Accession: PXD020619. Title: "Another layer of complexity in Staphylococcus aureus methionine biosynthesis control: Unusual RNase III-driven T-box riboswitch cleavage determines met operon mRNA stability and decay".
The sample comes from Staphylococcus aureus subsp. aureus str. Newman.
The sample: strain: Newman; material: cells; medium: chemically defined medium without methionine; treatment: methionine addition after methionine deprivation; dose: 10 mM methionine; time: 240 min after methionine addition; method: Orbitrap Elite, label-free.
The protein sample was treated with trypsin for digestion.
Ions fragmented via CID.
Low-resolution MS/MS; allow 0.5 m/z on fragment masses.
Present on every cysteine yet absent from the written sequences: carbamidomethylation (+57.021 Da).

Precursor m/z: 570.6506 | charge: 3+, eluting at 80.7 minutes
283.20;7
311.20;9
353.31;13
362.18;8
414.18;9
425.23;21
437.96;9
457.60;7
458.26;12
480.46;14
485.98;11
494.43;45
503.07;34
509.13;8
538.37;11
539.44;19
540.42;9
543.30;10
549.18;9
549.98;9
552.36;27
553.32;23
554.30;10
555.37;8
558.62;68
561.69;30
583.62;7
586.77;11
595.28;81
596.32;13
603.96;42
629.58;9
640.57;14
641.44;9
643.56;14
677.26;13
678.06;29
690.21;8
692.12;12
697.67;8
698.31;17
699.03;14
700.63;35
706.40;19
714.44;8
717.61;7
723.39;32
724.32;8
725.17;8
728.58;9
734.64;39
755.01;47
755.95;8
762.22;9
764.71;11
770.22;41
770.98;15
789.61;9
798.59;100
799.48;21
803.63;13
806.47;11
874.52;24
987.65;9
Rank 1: YFGKPIPAIQGLYSR (confidence 99%)
Calculated mass: 1708.9301 Da | Precursor mass error: -0.1 ppm | Intensity explained: 38% | Bonds covered: 8 of 14 | Source protein: GntR family regulatory protein (NWMN_0480, A0A0H3K6F2) | Protein positions: 278-292 | Residues the ladder does not order: Y1-F2, G3-I6, P7-A8, S14-R15
What each peak is:
283.20;7 "a2"
311.20;9 "b2"
353.31;13 "unknown"
362.18;8 "y6 2+"
414.18;9 "unknown"
425.23;21 "y3"
437.96;9 "b8 2+"
457.60;7 "unknown"
458.26;12 "unknown"
480.46;14 "unknown"
485.98;11 "unknown"
494.43;45 "b9 2+"
503.07;34 "y9 2+"
509.13;8 "unknown"
538.37;11 "y4"
539.44;19 "unknown"
540.42;9 "unknown"
543.30;10 "unknown"
549.18;9 "unknown"
549.98;9 "unknown"
552.36;27 "unknown"
553.32;23 "unknown"
554.30;10 "unknown"
555.37;8 "unknown"
558.62;68 "b10 2+"
561.69;30 "unknown"
583.62;7 "unknown"
586.77;11 "b11 2+"
595.28;81 "y5"
596.32;13 "y5 isotope"
603.96;42 "unknown"
629.58;9 "unknown"
640.57;14 "unknown"
641.44;9 "unknown"
643.56;14 "b12 2+"
677.26;13 "unknown"
678.06;29 "unknown"
690.21;8 "unknown"
692.12;12 "unknown"
697.67;8 "unknown"
698.31;17 "unknown"
699.03;14 "unknown"
700.63;35 "y13 2+"
706.40;19 "b6"
714.44;8 "unknown"
717.61;7 "unknown"
723.39;32 "y6"
724.32;8 "y6 isotope"
725.17;8 "b13 2+"
728.58;9 "unknown"
734.64;39 "unknown"
755.01;47 "unknown"
755.95;8 "unknown"
762.22;9 "unknown"
764.71;11 "unknown"
770.22;41 "unknown"
770.98;15 "unknown"
789.61;9 "unknown"
798.59;100 "unknown"
799.48;21 "unknown"
803.63;13 "unknown"
806.47;11 "unknown"
874.52;24 "b8"
987.65;9 "b9"